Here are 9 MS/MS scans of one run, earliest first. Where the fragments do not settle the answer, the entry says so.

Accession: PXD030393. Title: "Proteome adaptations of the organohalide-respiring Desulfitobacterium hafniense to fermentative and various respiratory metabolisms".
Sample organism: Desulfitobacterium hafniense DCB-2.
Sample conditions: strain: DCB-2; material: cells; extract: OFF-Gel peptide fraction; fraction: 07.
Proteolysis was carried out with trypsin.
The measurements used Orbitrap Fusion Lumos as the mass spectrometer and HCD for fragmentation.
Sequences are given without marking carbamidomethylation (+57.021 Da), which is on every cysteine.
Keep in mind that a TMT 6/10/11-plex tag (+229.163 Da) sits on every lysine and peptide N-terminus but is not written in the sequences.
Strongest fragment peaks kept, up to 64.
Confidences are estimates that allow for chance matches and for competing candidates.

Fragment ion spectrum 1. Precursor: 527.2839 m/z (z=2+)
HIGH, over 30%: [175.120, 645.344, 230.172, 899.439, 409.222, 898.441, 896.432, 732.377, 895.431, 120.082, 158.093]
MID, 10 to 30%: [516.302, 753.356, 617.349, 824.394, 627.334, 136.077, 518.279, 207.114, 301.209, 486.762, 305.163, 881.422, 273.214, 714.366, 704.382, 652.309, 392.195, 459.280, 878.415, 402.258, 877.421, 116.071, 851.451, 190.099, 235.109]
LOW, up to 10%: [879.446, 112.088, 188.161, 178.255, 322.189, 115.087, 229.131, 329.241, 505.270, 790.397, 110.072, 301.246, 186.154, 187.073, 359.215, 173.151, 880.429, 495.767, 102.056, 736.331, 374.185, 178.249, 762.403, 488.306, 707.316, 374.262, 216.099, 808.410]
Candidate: ATGGESFR [confident, 99%]
Intensity explained: 63%; Cleavages seen: 7 of 7; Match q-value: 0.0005; Protein: LPXTG-motif cell wall anchor domain protein (Dhaf_4303, B8FUN8)
Ion assignments: y1 (175.120) | y2 (322.189) | y3 (409.222) | y6 (652.309) | y7 (753.356) | b1 (301.209) | b2 (402.258) | b3 (459.280) | b4 (516.302) | b5 (645.344) | b6 (732.377) | b7 (879.446) | y1-NH3 (158.093) | y2-NH3 (305.163) | y3-NH3 (392.195) | y7-NH3 (736.331) | b5-H2O (627.334) | b6-H2O (714.366) | a1 (273.214) | a2 (374.262) | a4 (488.306) | a5 (617.349) | a6 (704.382) | a7 (851.451) | p-H2O^2 (518.279) | internal GE (187.073) | internal SF-CO (207.114) | internal TGG (216.099) | internal SF (235.109) | imm E (102.056) | imm R-NH3 (112.088) | imm F (120.082) | tag ion (230.172)

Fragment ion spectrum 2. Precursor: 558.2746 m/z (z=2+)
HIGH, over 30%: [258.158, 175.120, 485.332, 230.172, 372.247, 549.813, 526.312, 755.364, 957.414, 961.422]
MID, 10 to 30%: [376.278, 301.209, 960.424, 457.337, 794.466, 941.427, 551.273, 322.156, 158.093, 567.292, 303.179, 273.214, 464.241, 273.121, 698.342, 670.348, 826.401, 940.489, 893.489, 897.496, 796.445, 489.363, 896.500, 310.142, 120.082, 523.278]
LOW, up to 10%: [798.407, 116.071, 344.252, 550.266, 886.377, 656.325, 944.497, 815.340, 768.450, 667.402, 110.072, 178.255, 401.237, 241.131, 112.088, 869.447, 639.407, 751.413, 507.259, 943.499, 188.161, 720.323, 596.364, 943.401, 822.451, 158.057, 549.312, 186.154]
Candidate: AM[Dioxidation]SFGADR [probable, 90%]
Intensity explained: 35%; Cleavages seen: 7 of 7; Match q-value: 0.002; Protein: Electron transfer flavoprotein small subunit (Dhaf_2776, B8FX81)
Ion assignments: y1 (175.120) | y7 (815.340) | b1 (301.209) | b2 (464.241) | b3 (551.273) | b4 (698.342) | b5 (755.364) | b6 (826.401) | b7 (941.427) | y1-NH3 (158.093) | y2-NH3 (273.121) | a1 (273.214) | a3 (523.278) | a4 (670.348) | a6 (798.407) | imm R-NH3 (112.088) | imm F (120.082) | tag ion (230.172)

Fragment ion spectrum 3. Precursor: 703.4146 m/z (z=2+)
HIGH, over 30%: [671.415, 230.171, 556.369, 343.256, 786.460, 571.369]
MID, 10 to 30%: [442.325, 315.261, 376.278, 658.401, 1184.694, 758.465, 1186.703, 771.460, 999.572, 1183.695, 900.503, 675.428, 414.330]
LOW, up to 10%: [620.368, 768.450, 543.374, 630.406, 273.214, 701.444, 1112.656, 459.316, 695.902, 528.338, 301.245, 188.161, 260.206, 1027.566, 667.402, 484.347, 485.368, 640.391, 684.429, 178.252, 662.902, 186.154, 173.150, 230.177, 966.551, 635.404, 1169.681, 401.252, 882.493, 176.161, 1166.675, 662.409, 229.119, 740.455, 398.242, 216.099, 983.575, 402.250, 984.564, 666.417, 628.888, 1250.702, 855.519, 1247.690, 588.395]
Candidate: LVESQPM[Oxidation]K [probable, 90%] / LVESQP[Oxidation]MK [unlikely, 5%]
Intensity explained: 73%; Cleavages seen: 6 of 7; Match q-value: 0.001; Protein: Cytochrome bd ubiquinol oxidase subunit I (Dhaf_1310, B8G248)
Ion assignments (top candidate): y1 (376.278) | y3 (620.368) | b1 (343.256) | b2 (442.325) | b3 (571.369) | b4 (658.401) | b5 (786.460) | y2-CH4SO (459.316) | y3-CH4SO (556.369) | y4-CH4SO (684.429) | y5-CH4SO (771.460) | y6-CH4SO (900.503) | y7-CH4SO (999.572) | b4-H2O (640.391) | b5-H2O (768.450) | b7-CH4SO (966.551) | a1 (315.261) | a2 (414.330) | a3 (543.374) | a4 (630.406) | a5 (758.465) | p-CH4SO^2 (671.415) | tag ion (230.171)

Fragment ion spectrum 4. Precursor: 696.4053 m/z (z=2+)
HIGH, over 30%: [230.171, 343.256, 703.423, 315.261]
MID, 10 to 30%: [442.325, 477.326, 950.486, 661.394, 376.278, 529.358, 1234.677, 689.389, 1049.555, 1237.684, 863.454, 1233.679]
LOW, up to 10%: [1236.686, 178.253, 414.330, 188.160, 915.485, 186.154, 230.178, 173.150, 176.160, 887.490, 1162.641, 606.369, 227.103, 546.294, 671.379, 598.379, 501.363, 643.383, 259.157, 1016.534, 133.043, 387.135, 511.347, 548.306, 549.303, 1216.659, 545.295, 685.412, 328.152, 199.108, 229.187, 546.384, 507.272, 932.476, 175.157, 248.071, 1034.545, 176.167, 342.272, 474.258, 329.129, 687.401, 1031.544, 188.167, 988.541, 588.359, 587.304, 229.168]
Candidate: LVSCPETK [confident, 99%]
Intensity explained: 77%; Cleavages seen: 7 of 7; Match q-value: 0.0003; Protein: Beta-lactamase domain protein (Dhaf_3607, B8FQT7)
Ion assignments: y1 (376.278) | y2 (477.326) | y3 (606.369) | y4 (703.423) | y5 (863.454) | y6 (950.486) | y7 (1049.555) | b1 (343.256) | b2 (442.325) | b3 (529.358) | b4 (689.389) | b6 (915.485) | b7 (1016.534) | y3-H2O (588.359) | y4-H2O (685.412) | y6-H2O (932.476) | y7-H2O (1031.544) | b3-H2O (511.347) | b4-H2O (671.379) | a1 (315.261) | a2 (414.330) | a3 (501.363) | a4 (661.394) | a6 (887.490) | a7 (988.541) | p-H2O^2 (687.401) | internal PE-CO (199.108) | internal PE (227.103) | internal SC (248.071) | internal PET (328.152) | internal CPE (387.135) | imm C(cam) (133.043) | tag ion (230.171)

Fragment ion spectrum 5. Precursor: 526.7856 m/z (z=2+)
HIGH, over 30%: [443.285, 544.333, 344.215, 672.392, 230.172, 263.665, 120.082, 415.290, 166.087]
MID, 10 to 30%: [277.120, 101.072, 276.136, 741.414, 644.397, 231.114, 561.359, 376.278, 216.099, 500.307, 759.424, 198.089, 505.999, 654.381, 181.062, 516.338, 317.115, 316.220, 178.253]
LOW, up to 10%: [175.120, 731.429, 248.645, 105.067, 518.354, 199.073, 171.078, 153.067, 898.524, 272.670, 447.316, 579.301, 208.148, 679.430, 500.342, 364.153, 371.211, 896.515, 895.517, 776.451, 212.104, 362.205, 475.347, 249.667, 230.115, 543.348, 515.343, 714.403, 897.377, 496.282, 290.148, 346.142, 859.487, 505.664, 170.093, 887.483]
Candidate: NVTQSQF [confident, 99%]
Intensity explained: 68%; Cleavages seen: 6 of 6; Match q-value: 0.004; Protein: Radical SAM domain protein (Dhaf_2925, B8FYM5)
Ion assignments: y1 (166.087) | b1 (344.215) | b2 (443.285) | b3 (544.333) | b4 (672.392) | b5 (759.424) | b6 (887.483) | y2-H2O (276.136) | y2-NH3 (277.120) | y3-NH3 (364.153) | b4-H2O (654.381) | b5-H2O (741.414) | a1 (316.220) | a2 (415.290) | a3 (516.338) | a4 (644.397) | a5 (731.429) | a6 (859.487) | internal QS-H2O (198.089) | internal TQ-H2O (212.104) | internal QS (216.099) | internal TQ (230.115) | imm Q (101.072) | imm F (120.082) | tag ion (230.172)

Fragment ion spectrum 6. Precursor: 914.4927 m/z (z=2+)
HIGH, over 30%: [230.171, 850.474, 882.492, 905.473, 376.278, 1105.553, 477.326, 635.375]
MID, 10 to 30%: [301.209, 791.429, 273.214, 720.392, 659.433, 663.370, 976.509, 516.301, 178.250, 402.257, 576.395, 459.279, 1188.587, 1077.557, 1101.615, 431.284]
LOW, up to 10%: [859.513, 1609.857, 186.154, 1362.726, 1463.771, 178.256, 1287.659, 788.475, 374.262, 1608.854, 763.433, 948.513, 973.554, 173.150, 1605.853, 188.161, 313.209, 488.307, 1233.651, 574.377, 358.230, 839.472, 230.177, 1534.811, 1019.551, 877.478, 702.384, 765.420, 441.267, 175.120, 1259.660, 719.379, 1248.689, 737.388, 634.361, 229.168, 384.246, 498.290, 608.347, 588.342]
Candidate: ATGGFGANAEM[Oxidation]VTK [confident, 99%]
Intensity explained: 79%; Cleavages seen: 13 of 13; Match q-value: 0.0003; Protein: Urocanate reductase (Dhaf_4309, B8FUP4)
Ion assignments: y1 (376.278) | y2 (477.326) | y3 (576.395) | b1 (301.209) | b2 (402.257) | b3 (459.279) | b4 (516.301) | b5 (663.370) | b6 (720.392) | b7 (791.429) | b8 (905.473) | b9 (976.509) | b10 (1105.553) | y4-CH4SO (659.433) | y5-CH4SO (788.475) | y6-CH4SO (859.513) | y7-CH4SO (973.554) | y7-H2O (1019.551) | y9-CH4SO (1101.615) | y10-CH4SO (1248.689) | y12-CH4SO (1362.726) | y13-CH4SO (1463.771) | b2-H2O (384.246) | b3-H2O (441.267) | b4-H2O (498.290) | b6-H2O (702.384) | b11-CH4SO (1188.587) | b12-CH4SO (1287.659) | a1 (273.214) | a2 (374.262) | a3 (431.284) | a4 (488.307) | a5 (635.375) | a7 (763.433) | a8 (877.478) | a9 (948.513) | a10 (1077.557) | p-CH4SO^2 (882.492) | tag ion (230.171)

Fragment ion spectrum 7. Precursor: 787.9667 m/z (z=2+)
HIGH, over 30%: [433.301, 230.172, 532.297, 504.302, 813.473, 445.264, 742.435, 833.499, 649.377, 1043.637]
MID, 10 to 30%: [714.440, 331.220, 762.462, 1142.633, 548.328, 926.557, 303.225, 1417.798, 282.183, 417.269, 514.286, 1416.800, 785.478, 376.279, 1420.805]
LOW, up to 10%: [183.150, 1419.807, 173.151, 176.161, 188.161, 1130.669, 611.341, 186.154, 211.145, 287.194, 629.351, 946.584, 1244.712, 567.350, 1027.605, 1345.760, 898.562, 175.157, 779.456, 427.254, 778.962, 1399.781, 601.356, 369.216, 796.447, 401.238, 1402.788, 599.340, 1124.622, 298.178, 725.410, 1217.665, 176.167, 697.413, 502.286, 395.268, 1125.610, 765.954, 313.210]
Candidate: TNSPIALTDGK [confident, 99%]
Intensity explained: 86%; Cleavages seen: 10 of 10; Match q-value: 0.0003; Protein: Putative cell wall binding repeat 2-containing protein (Dhaf_4483, B8FWI6)
Ion assignments: y1 (376.279) | y2 (433.301) | y3 (548.328) | y4 (649.377) | y5 (762.462) | y6 (833.499) | y7 (946.584) | y8 (1043.637) | y9 (1130.669) | y10 (1244.712) | b1 (331.220) | b2 (445.264) | b3 (532.297) | b4 (629.351) | b5 (742.435) | b6 (813.473) | b7 (926.557) | b8 (1027.605) | b9 (1142.633) | b2-H2O (427.254) | b3-H2O (514.286) | b4-H2O (611.341) | b5-NH3 (725.410) | b6-NH3 (796.447) | b9-H2O (1124.622) | b9-NH3 (1125.610) | a1 (303.225) | a2 (417.269) | a3 (504.302) | a4 (601.356) | a5 (714.440) | a6 (785.478) | a7 (898.562) | p-H2O^2 (778.962) | p-NH3^2 (779.456) | internal PI-CO (183.150) | internal PI (211.145) | internal PIA (282.183) | internal SPI (298.178) | internal SPIA (369.216) | internal PIAL (395.268) | tag ion (230.172)

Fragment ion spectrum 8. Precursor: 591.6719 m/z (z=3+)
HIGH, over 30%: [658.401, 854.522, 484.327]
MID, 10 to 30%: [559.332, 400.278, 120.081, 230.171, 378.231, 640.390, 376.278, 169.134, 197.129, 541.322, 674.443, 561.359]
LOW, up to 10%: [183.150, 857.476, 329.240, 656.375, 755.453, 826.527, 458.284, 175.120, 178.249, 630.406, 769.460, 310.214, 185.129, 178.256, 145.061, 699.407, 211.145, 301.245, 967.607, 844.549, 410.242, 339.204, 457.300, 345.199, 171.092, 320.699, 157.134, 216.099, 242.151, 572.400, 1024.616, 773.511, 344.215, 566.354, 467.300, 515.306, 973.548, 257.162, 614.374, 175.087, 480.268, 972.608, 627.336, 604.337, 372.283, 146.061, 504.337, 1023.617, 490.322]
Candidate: VAPW[Oxidation]TGFLGDPIVR [likely, 70%] / VAP[Oxidation]WTGFLGDPIVR [unlikely, 5%]
Ion assignments (top candidate): y1 (175.120) | y4 (484.327) | y6 (656.375) | y7 (769.460) | y9 (973.548) | b1 (329.240) | b2 (400.278) | b4 (699.407) | b6 (857.476) | y2-NH3 (257.162) | y4-NH3 (467.300) | a1 (301.245) | a2 (372.283) | internal PIV (310.214) | imm F (120.081) | tag ion (230.171)

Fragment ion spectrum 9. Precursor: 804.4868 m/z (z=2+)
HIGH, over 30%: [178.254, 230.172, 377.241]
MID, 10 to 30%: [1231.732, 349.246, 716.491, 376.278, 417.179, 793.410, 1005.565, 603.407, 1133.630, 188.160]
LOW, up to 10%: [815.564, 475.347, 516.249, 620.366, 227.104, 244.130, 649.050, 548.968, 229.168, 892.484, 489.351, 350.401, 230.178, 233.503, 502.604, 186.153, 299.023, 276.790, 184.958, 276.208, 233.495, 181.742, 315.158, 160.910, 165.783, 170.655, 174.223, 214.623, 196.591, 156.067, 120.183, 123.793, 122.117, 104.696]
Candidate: FPEW[Trp->Kynurenin]VLQVK [probable, 85%]
Intensity explained: 51%; Cleavages seen: 6 of 8; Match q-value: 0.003; Protein: Ribosomal protein L11 methyltransferase (prmA, B8FUN2)
Ion assignments: y1 (376.278) | y2 (475.347) | y3 (603.407) | y4 (716.491) | y5 (815.564) | y8 (1231.732) | b1 (377.241) | b4 (793.410) | b5 (892.484) | b6 (1005.565) | b7 (1133.630) | a1 (349.246) | internal PEW[Trp->Kynurenin] (417.179) | internal PEW[Trp->Kynurenin]V (516.249) | tag ion (230.172)